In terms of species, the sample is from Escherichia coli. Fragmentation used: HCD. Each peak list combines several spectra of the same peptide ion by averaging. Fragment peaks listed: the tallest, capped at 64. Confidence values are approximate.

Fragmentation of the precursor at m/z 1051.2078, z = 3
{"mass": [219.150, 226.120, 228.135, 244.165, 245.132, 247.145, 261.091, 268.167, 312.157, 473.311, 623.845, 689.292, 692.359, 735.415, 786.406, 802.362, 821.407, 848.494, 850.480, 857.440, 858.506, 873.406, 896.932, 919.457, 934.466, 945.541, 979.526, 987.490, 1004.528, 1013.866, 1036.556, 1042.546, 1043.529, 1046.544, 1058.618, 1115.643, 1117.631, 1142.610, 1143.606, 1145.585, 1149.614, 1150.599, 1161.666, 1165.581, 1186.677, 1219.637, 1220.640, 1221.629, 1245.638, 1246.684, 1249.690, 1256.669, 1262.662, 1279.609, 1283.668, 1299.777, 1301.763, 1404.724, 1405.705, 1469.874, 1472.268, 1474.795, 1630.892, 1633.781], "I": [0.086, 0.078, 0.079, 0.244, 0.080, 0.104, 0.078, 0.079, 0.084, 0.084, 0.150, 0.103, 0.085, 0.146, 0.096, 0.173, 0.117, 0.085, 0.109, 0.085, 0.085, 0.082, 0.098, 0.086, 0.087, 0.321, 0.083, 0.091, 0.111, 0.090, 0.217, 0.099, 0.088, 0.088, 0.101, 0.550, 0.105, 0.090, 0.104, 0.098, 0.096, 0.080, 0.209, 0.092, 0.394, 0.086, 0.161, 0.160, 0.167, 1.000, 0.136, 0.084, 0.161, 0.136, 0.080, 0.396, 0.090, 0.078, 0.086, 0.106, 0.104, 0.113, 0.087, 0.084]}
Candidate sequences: {"IKNSVETM[+15.9949]M[+15.9949]VNLEGVDIPLGMISQYLPK": "very high"}
Mods: oxidation on M8 and oxidation on M9
Calculated monoisotopic mass: 3150.6015 Da
Backbone bonds with an ion: 13 of 27
Protein match: D-tagatose-1,6-bisphosphate aldolase subunit GatZ (gatZ, P0C8J8)
Taxon: Escherichia coli
Residues whose order the peaks leave open: I1-M8, M9-V10, L12-E13, G14-V15, S23-L26, P27-K28
Marked peaks:
244.17 y2
268.17 int PLG
623.85 y11^2+
735.42 y6
848.49 y7
896.93 b16^2+
919.46 b8
979.53 y8
1036.56 y9
1149.61 y10
1150.60 y10 13C
1165.58 b10
1246.68 y11
1279.61 b11
1474.80 y13
1630.89 y15